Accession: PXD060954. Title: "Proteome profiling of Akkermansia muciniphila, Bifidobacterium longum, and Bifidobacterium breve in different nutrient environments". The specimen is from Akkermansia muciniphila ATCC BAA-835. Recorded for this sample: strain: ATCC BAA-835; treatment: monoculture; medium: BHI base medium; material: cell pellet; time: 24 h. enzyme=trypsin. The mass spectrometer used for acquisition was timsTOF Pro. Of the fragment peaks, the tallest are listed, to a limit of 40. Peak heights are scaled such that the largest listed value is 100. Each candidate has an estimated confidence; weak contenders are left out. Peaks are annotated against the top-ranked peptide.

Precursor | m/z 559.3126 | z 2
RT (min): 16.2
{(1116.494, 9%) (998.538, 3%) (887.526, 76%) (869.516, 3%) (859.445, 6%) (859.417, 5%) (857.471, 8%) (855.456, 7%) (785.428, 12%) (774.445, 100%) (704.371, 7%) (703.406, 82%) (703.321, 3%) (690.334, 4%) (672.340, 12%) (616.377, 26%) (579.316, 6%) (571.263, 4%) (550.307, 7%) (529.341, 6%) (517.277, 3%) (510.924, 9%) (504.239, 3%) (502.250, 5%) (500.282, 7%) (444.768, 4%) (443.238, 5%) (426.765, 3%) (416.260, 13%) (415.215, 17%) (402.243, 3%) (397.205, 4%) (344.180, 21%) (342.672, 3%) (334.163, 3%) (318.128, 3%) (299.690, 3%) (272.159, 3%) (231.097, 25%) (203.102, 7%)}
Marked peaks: 416.260 y4; 529.341 y5 +L; 616.377 y6 +S; 703.406 y7 +S; 774.445 y8 +A; 887.526 y9 +L; 231.097 b2 +TE; 344.180 b3 +L; 415.215 b4 +A; 502.250 b5 +S; 299.690 y6-18^2; 869.516 y9-18; 500.282 y10-17^2; 397.205 b4-18; 571.263 b6-18; 203.102 a2; 550.307 parent-18^2; 272.159 internal LAS
Best hit: TELASSLGLAR
Confidence in the match: very strong, 99%
Other possibilities: none
Modifications: none; Chemical formula: C47H84N14O17; Protein: Uncharacterized protein (Amuc_1663, B2UM37); Protein positions: 24-34; Species: Akkermansia muciniphila; Precursor neutral mass: 1116.611 Da; Order taken from the database: T1-E2, G8-R11